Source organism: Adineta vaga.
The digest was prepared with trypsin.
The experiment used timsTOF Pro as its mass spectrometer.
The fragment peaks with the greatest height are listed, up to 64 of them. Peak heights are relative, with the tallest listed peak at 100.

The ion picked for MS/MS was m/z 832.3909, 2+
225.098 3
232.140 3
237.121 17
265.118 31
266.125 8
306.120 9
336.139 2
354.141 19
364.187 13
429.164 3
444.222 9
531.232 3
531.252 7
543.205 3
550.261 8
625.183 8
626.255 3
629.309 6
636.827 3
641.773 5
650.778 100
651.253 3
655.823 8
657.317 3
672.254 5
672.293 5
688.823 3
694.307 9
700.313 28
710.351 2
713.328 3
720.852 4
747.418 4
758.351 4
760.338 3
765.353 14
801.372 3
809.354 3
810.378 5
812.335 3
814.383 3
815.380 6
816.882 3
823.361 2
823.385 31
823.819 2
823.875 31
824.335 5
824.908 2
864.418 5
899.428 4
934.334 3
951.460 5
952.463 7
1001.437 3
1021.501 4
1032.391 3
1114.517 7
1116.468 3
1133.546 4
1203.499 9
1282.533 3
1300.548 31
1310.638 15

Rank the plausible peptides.
HSEPVYSVSFSPDGR, near certain, 99%

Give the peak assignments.
225.098 (b2), 232.140 (y2), 354.141 (b3), 444.222 (y4), 531.252 (y5), 550.261 (b5), 655.823 (y12^2+), 713.328 (b6), 765.353 (y7), 823.385 (precursor-18^2+), 823.875 (precursor-17^2+), 864.418 (y8), 899.428 (b8), 951.460 (y9), 1114.517 (y10), 1310.638 (y12)

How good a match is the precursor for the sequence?
The theoretical value, m/z 832.3892, yields a relative error of +2.1 ppm.

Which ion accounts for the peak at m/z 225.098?
The peak at m/z 225.098 is b2: the first 2 residues (HS), charge 1+.